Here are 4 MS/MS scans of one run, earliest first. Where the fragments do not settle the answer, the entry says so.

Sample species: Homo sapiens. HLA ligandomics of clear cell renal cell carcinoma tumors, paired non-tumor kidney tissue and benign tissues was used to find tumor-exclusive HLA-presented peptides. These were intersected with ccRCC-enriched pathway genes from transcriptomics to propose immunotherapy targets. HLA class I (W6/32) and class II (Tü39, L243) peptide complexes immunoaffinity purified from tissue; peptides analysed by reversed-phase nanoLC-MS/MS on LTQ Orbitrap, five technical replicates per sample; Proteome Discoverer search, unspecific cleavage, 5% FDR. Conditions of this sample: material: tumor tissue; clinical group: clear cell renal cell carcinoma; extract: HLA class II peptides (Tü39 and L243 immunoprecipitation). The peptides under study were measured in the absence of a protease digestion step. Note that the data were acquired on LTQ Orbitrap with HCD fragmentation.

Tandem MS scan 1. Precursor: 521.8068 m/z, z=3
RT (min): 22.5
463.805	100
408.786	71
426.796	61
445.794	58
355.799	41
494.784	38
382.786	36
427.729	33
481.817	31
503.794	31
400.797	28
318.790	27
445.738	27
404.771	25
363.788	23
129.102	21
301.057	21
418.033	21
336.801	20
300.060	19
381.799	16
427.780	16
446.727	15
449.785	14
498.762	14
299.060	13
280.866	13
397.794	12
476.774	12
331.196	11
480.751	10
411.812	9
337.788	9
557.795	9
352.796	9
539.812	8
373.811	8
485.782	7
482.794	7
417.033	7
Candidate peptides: unknown
Neutral mass: 1562.399 Da

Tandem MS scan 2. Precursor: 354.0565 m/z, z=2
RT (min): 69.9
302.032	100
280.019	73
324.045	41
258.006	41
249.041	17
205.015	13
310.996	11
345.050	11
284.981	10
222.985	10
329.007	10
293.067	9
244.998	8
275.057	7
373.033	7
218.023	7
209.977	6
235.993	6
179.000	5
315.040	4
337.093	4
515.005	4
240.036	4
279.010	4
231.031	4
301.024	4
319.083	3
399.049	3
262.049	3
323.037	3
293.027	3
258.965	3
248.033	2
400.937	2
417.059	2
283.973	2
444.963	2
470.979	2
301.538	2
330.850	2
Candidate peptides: not identified
Neutral mass: 706.098 Da

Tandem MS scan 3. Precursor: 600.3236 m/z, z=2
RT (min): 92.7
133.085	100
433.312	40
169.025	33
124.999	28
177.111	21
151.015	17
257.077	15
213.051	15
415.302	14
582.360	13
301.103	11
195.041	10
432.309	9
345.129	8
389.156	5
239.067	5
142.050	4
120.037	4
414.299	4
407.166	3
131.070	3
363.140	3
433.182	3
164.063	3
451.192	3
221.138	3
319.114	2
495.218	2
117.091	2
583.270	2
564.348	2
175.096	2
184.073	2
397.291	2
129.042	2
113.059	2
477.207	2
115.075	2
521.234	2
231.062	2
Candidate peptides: no peptide assigned
Neutral mass: 1198.633 Da

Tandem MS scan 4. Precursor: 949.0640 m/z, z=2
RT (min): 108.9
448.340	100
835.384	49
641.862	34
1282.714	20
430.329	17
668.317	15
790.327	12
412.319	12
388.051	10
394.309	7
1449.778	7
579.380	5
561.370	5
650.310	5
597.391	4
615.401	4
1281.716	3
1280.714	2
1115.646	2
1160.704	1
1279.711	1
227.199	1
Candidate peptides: no confident match
Neutral mass: 1896.113 Da